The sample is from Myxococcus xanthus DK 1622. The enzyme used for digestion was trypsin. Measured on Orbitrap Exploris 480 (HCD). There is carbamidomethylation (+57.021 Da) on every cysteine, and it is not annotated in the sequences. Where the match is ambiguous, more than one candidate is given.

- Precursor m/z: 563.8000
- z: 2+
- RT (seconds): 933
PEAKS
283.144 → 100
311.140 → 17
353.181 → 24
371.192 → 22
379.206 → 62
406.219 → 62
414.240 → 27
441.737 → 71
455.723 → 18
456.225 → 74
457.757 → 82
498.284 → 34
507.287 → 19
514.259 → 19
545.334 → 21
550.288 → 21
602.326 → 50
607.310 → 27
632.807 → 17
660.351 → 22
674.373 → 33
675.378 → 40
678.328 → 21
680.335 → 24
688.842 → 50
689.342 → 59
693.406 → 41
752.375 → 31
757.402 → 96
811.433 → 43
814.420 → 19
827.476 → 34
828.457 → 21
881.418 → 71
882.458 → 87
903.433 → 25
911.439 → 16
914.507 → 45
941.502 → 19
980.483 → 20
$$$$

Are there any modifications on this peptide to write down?
None.

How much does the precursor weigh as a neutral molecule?
The m/z less the proton mass (1.00728), all multiplied by 2, is 1125.585 Da.

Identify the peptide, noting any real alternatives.
MLAHEGLEVK 99%

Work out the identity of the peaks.
- 545.334: y5
- 674.373: y6
- 811.433: y7
- 406.219: y7++
- 882.458: y8
- 441.737: y8++
- 498.284: y9++
- 752.375: b7
- 881.418: b8
- 980.483: b9
- 311.140: b6-H2O++

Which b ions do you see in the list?
b7, b8 and b9.

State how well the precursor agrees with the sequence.
The expected m/z is 563.7999, making the error +0.2 ppm.

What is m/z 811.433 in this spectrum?
m/z 811.433: y7, the last 7 residues (HEGLEVK), charge 1+.

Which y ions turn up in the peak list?
y5, y6, y7, y8 and y9.